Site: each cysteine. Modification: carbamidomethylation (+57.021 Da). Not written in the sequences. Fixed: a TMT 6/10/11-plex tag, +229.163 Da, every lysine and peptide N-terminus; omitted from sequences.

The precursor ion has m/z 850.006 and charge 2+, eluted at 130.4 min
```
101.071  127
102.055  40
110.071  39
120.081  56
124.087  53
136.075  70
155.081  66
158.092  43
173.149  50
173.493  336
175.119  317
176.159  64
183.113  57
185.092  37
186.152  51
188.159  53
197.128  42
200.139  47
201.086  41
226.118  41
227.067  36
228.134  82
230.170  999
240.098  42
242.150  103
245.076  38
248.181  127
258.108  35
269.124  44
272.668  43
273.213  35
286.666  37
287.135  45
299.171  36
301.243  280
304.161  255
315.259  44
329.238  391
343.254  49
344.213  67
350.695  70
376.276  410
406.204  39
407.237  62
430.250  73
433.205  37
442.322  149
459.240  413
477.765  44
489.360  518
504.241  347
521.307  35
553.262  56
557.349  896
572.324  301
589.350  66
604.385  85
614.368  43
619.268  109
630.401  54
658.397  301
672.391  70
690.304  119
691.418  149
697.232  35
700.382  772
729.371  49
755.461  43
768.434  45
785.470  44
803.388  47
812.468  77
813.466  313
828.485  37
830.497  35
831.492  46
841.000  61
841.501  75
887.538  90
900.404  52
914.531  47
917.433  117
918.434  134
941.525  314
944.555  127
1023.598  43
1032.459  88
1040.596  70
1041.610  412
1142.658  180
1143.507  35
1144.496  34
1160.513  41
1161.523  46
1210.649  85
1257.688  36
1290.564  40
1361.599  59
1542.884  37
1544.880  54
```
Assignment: VLDTPGPVSDLK - high
Formula: C71[13C]8H133N15[15N]2O23; Bonds covered: 10 of 11; Precursor neutral mass: 1697.997 Da; Residues the ladder does not order: P7-V8
Explained peaks:
* 376.276 = y(1) +K
* 489.360 = y(2) +L
* 604.385 = y(3) +D
* 691.418 = y(4) +S
* 887.538 = y(6) +PV
* 944.555 = y(7) +G
* 1041.610 = y(8) +P
* 521.307 = y(8)^2
* 1142.658 = y(9) +T
* 1257.688 = y(10) +D
* 329.238 = b(1) +V
* 442.322 = b(2) +L
* 557.349 = b(3) +D
* 658.397 = b(4) +T
* 812.468 = b(6) +PG
* 1210.649 = b(10)
* 1023.598 = y(8)-H2O
* 301.243 = a(1)
* 630.401 = a(4)
* 841.000 = precursor-H2O^2
* 553.262 = int PGPVSD
* 230.170 = cleaved tag
* 841.501 = precursor-H2O^2 13C

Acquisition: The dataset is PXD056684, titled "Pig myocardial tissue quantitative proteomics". The sample was taken from Sus scrofa domesticus. Myocardial proteins were digested with trypsin on 30K filters and labelled with TMT10plex. Peptides were separated on a 50 cm C18 nano-column with a 300 min gradient and analysed on an Orbitrap Fusion by DDA with HCD fragmentation. Recorded for this sample: strain: Large White; material: myocardial tissue. For digestion, trypsin was used. Precursors were fragmented using HCD; instrument: Orbitrap Fusion.